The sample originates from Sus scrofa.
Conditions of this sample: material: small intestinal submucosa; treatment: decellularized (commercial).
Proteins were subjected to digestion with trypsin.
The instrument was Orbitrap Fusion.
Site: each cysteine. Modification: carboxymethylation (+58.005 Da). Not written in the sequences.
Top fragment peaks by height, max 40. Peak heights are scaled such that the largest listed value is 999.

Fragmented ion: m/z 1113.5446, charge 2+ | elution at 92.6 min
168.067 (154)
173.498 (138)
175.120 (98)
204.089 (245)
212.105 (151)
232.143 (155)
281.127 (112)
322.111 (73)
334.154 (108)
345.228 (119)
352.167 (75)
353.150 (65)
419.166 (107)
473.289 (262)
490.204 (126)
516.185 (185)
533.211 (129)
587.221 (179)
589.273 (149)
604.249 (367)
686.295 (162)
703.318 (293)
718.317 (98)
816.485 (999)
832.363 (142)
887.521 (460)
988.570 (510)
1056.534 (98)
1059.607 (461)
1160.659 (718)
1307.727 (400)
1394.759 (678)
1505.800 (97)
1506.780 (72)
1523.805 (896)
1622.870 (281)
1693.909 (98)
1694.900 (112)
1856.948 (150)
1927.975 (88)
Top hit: NPSAM(+31.99)AVESFTATAPFVQIGR
Assignment confidence: 0.90
Alternatives: nothing close
Mods: dioxidation on M5 | Formula: C97H152N26O32S | Error: -1.8 ppm | Precursor neutral mass: 2225.075 Da | Residues whose order the peaks leave open: P15-V17
Fragment ions: 175.120 y1, 232.143 y2, 345.228 y3, 473.289 y4, 816.485 y7, 887.521 y8, 988.570 y9, 1059.607 y10, 1160.659 y11, 1307.727 y12, 1394.759 y13, 1523.805 y14, 1622.870 y15, 1693.909 y16, 1856.948 y17, 1927.975 y18, 1056.534 y20²⁺, 212.105 b2, 533.211 b5, 604.249 b6, 703.318 b7, 832.363 b8, 1505.800 y14-H2O, 1506.780 y14-NH3, 281.127 b3-H2O, 352.167 b4-H2O, 353.150 b4-NH3, 516.185 b5-NH3, 587.221 b6-NH3, 686.295 b7-NH3, 322.111 internal SAM(+31.99), 419.166 internal PSAM(+31.99), 490.204 internal PSAM(+31.99)A, 589.273 internal PSAM(+31.99)AV, 1694.900 y16 isotope